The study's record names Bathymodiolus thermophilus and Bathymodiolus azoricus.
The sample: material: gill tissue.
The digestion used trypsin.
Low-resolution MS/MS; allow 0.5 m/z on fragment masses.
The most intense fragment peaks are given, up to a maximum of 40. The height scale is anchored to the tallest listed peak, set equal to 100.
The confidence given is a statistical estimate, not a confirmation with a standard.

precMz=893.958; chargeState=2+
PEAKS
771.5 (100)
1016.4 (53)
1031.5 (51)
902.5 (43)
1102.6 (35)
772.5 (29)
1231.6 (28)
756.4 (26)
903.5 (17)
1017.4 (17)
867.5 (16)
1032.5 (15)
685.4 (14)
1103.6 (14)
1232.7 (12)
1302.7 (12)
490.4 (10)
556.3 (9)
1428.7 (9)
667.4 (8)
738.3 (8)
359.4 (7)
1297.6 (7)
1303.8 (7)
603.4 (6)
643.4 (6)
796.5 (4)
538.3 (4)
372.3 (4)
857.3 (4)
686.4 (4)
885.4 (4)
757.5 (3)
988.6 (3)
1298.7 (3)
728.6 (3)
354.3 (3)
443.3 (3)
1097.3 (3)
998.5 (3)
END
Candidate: EIELAEAEMPALMALR
Confidence: 0.99
Molecular formula: C77H131N19O25S2
Calculated monoisotopic mass: 1785.9005 Da
Matched intensity: 95%
Backbone bonds with an ion: 10 of 15
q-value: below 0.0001
Order not fixed by the main ion series: E1-E3, P10-A11, A14-R16
Peak labels:
  359.4 y3 +ALR
  490.4 y4 +M
  603.4 y5 +L
  771.5 y7 +PA
  902.5 y8 +M
  1031.5 y9 +E
  1102.6 y10 +A
  1231.6 y11 +E
  1302.7 y12 +A
  372.3 b3 +EIE
  556.3 b5 +LA
  685.4 b6 +E
  756.4 b7 +A
  1016.4 b9 +EM
  1297.6 b12 +PAL
  1428.7 b13 +M
  538.3 b5-H2O
  667.4 b6-H2O
  738.3 b7-H2O
  867.5 b8-H2O
  998.5 b9-H2O
  988.6 a9
  686.4 b6 M+1
  757.5 b7 M+1
  772.5 y7 M+1
  903.5 y8 M+1
  1017.4 b9 M+1
  1032.5 y9 M+1
  1103.6 y10 M+1
  1232.7 y11 M+1
  1298.7 b12 M+1
  1303.8 y12 M+1